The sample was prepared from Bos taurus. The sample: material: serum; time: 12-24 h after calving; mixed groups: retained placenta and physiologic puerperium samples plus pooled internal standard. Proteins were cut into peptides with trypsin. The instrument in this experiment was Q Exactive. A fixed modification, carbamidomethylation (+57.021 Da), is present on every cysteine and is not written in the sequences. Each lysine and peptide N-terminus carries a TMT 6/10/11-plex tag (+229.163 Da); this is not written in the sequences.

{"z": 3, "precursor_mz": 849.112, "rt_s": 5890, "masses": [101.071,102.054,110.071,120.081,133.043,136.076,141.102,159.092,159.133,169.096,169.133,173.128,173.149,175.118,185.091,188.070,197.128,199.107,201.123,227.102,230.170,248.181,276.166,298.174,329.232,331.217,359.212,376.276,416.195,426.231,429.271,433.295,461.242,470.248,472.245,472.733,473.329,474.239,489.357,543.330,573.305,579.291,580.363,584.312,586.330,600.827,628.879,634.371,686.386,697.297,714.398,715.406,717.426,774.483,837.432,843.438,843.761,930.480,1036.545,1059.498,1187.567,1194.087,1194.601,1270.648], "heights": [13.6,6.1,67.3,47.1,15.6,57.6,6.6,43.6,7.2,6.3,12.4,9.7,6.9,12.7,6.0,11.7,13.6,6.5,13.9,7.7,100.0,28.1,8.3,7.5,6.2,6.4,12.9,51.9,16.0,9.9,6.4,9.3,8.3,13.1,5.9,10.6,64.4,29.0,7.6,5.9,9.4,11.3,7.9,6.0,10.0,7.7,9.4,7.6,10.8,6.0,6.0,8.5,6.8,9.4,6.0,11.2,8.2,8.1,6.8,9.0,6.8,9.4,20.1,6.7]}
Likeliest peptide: EDVIWELLNHAQEHFGK + a sodium ion in place of a proton (+21.982 Da) (site open) [probable, 90%]
From protein: Serotransferrin (TF, Q29443) | Neutral mass: 2544.314 Da
Annotation: {"imm. Q": 101.071, "imm. E": 102.054, "imm. H": 110.071, "imm. F": 120.081, "imm. W": 159.092, "cleaved tag": 230.170, "a1": 331.217, "b1": 359.212, "y1": 376.276, "y2": 433.295, "b2": 474.239, "b3": 573.305, "y3": 580.363, "b4": 686.386, "y4": 717.426, "y12²⁺": 837.432, "parent-NH3³⁺": 843.438, "y13²⁺": 930.480, "y15²⁺": 1036.545, "y8-NH3": 1187.567}